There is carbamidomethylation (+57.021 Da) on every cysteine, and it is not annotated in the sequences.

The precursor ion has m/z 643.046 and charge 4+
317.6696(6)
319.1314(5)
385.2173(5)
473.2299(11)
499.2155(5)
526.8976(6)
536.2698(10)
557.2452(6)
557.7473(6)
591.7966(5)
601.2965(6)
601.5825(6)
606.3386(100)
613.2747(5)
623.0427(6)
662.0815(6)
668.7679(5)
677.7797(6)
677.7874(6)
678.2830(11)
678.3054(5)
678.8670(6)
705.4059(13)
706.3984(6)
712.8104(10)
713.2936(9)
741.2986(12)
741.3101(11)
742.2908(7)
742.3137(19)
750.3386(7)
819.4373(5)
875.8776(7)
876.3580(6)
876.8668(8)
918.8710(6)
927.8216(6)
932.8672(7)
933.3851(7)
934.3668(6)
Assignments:
606.3386: y5
705.4059: y6
819.4373: y7
712.8104: b12^2
741.3101: b13^2
526.8976: b14^3
875.8776: b16^2
932.8672: b17^2
385.2173: y3-17
536.2698: y10-17^2
668.7679: b11-17^2
Top hit: SIEMHHEAM[Oxidation]QE[Methyl]AGPGDNVGFNIR
Estimated confidence: long shot, 10%
Other contenders: SIEMHHE[Methyl]AM[Oxidation]QEAGPGDNVGFNIR (long shot, 10%); SIE[Methyl]MHHEAM[Oxidation]QEAGPGDNVGFNIR (long shot, 10%); SIE[Methyl]M[Oxidation]HHEAMQEAGPGDNVGFNIR (long shot, 5%)
The site of the modification is ambiguous.
Measured neutral mass: 2568.155 Da

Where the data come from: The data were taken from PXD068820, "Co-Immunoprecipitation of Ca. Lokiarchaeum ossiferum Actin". Sample origin: Candidatus Lokiarchaeum ossiferum. Conditions of this sample: material: formaldehyde-crosslinked cell lysate; treatment: anti-Lokiactin antibody pull-down; extract: immunoprecipitation, on-bead digest. Digestion enzyme: trypsin. Instrument: timsTOF HT.